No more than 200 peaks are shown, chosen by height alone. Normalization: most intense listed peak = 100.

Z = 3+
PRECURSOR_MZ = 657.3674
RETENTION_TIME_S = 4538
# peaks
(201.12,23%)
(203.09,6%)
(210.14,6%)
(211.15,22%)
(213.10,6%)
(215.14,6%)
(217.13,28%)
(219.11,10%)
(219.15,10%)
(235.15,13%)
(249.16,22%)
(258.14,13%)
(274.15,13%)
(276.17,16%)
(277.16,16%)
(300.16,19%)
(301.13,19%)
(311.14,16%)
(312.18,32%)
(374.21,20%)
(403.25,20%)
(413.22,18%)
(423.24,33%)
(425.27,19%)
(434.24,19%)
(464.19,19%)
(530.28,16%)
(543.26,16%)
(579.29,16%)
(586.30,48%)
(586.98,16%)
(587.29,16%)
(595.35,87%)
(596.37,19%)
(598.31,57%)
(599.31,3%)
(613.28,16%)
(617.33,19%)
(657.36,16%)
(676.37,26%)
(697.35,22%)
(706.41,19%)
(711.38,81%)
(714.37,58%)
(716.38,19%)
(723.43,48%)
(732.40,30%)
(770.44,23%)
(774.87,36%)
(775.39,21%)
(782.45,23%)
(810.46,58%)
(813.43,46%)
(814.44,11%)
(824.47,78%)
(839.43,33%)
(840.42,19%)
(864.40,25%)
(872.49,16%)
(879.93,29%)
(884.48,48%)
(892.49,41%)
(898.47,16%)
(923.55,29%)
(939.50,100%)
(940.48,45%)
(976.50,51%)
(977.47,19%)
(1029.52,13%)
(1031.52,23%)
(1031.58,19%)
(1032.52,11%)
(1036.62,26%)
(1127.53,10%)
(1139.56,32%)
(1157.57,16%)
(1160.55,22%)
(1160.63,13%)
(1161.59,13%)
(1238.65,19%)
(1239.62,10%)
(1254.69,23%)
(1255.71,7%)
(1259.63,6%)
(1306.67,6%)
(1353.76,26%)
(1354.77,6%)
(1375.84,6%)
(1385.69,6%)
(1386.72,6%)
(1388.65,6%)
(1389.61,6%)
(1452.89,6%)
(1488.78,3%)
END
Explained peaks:
m/z 312.18: y2
m/z 723.43: y6
m/z 824.47: y7
m/z 923.55: y8
m/z 1036.62: y9
m/z 1254.69: y11
m/z 1353.76: y12
m/z 770.44: y14^2
m/z 892.49: y16^2
m/z 617.33: b6
m/z 706.41: y6-NH3
m/z 413.22: b4-H2O
m/z 1354.77: y12 13C
Candidate: SVPFSVVSMLVTQGLIHR
Match probability: 99%
Mods: none
Formula: C89H148N24O24S
Theoretical neutral mass: 1969.0819 Da
Error: -0.8 ppm
Explained intensity: 18%
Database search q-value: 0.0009
Precursor neutral mass: 1969.080 Da
Order taken from the database: S1-V2, P3-F4, S5-V6, S8-M9, Q13-I16, H17-R18

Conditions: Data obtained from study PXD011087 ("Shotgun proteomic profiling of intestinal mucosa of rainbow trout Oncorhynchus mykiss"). The sample under study is from Oncorhynchus mykiss. Recorded for this sample: material: posterior intestinal mucosa; treatment: mock exposure (sterile tryptic soya broth); time: 3 days post exposure; extract: FASP tryptic digest. Digestion: trypsin. Tandem mass spectra were obtained on TripleTOF 5600.